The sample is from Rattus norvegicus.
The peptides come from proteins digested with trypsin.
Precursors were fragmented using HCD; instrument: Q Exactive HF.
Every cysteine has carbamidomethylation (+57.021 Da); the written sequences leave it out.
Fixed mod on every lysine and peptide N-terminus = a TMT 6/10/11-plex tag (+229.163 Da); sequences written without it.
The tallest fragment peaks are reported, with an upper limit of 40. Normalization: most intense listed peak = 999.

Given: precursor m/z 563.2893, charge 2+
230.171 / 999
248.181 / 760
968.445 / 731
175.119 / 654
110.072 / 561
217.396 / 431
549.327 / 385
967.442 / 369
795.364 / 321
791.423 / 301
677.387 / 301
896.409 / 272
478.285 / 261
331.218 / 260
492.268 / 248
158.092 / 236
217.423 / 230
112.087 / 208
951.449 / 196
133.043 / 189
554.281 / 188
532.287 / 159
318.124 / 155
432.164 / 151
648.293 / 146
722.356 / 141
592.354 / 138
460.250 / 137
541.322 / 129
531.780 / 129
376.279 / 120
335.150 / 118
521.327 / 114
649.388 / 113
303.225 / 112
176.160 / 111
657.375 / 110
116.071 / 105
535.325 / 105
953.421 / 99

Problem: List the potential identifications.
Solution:
1. TFAQNCR (very high, 99%)

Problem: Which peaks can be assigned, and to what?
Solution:
112.087	immonium R-NH3
133.043	immonium C(cam)
158.092	y1-NH3
175.119	y1
230.171	whole tag
303.225	a1
318.124	y2-NH3
331.218	b1
335.150	y2
432.164	y3-NH3
478.285	b2
521.327	a3
549.327	b3
554.281	parent-H2O^2
648.293	y5
649.388	a4
677.387	b4
791.423	b5
795.364	y6
951.449	b6